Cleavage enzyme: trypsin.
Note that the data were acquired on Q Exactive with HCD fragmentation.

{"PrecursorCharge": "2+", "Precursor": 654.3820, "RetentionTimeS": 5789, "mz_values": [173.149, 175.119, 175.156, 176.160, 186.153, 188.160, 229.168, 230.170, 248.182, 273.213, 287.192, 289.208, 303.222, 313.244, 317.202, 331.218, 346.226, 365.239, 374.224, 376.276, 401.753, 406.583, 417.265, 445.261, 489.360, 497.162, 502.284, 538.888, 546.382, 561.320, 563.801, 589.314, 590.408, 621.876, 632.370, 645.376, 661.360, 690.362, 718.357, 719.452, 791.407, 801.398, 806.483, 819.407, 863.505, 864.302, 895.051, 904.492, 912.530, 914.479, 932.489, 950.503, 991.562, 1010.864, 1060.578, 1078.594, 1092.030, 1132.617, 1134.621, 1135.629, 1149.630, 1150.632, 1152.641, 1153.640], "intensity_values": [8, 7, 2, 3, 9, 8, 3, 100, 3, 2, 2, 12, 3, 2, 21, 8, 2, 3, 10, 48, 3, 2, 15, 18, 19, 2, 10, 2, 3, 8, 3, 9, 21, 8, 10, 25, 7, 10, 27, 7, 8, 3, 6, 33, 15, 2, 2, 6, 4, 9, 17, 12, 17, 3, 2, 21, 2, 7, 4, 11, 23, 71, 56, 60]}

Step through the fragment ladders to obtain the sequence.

From precursor m/z 654.3820 and charge 2+, the neutral mass comes to 1306.749 Da.

The y series goes from the C-terminus, and its starting value is water plus a proton (19.018):
y1 376.276: +357.258 = K(+229.16)
y2 489.360: +113.084 = L/I
y3 590.408: +101.048 = T
y4 719.452: +129.044 = E
y5 806.483: +87.031 = S
y6 863.505: +57.022 = G
y(n) 991.562: +128.057 = maybe Q, or A + G; order not shown
MH+ minus the last y ion: 316.19 = S with the terminal +229.16

b ladder, starting at 1.007 for a proton, read from the N-terminus:
b1 317.202: +316.195 = S with the terminal +229.16
b2 374.224: +57.022 = G
b3 445.261: +71.037 = A
b4 502.284: +57.023 = G
b5 589.314: +87.030 = S
b6 718.357: +129.043 = E
b7 819.407: +101.050 = T
b8 932.489: +113.082 = L/I
From the last b ion to the whole peptide (MH+, less water): 357.26 = K(+229.16)

The matched sequence, (tmt)-SGAGSETLK(tmt), has a theoretical mass of 1306.750 Da. The mass differences alone cannot distinguish L from I.

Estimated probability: 99%
Fragment ions: 230.170 tag ion | 289.208 a1 | 317.202 b1 | 346.226 a2 | 374.224 b2 | 376.276 y1 | 417.265 a3 | 445.261 b3 | 489.360 y2 | 502.284 b4 | 561.320 a5 | 589.314 b5 | 590.408 y3 | 645.376 parent-H2O^2+ | 690.362 a6 | 718.357 b6 | 719.452 y4 | 791.407 a7 | 801.398 b7-H2O | 806.483 y5 | 819.407 b7 | 863.505 y6 | 904.492 a8 | 914.479 b8-H2O | 932.489 b8 | 991.562 y8